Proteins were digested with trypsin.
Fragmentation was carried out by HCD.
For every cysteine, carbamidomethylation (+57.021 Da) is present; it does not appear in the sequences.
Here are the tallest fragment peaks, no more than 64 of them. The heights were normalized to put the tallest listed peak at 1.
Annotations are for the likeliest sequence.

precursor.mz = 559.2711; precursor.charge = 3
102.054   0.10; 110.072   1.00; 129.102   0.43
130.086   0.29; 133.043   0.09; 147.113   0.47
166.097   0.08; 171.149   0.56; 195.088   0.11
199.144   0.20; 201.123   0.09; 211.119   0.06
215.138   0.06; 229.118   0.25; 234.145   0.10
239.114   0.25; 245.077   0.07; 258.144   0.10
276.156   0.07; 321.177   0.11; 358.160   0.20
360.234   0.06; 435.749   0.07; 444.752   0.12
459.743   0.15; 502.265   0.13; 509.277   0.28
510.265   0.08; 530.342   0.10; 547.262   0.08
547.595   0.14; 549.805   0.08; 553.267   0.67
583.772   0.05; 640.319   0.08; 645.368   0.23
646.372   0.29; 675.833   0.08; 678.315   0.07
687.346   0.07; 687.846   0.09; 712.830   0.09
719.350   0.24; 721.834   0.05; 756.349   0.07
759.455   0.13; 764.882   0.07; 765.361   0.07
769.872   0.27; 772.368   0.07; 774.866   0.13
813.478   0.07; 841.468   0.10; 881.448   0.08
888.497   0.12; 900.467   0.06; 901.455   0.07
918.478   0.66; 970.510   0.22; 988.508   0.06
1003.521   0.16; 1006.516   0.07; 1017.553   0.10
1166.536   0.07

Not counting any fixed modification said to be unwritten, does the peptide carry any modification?
No, none.

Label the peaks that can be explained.
147.113 y1; 234.145 y2; 321.177 y3; 1006.516 y9; 1166.536 y10; 583.772 y10 2+; 640.319 y11 2+; 675.833 y12 2+; 719.350 y13 2+; 769.872 y14 2+; 239.114 b2; 510.265 b5; 678.315 b12 2+; 721.834 b13 2+; 129.102 y1-H2O; 130.086 y1-NH3; 988.508 y9-H2O; 712.830 b13-H2O 2+; 756.349 b14-H2O 2+; 211.119 a2; 553.267 precursor-H2O 3+; 110.072 immonium H; 133.043 immonium C(cam)

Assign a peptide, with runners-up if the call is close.
HTSALCNACRIASSK
Confidence: 0.99

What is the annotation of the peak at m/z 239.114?
At m/z 239.114 the ion is b2, which denotes the first 2 residues (HT), charge 1+.

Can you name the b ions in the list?
b2, b5, b12 and b13.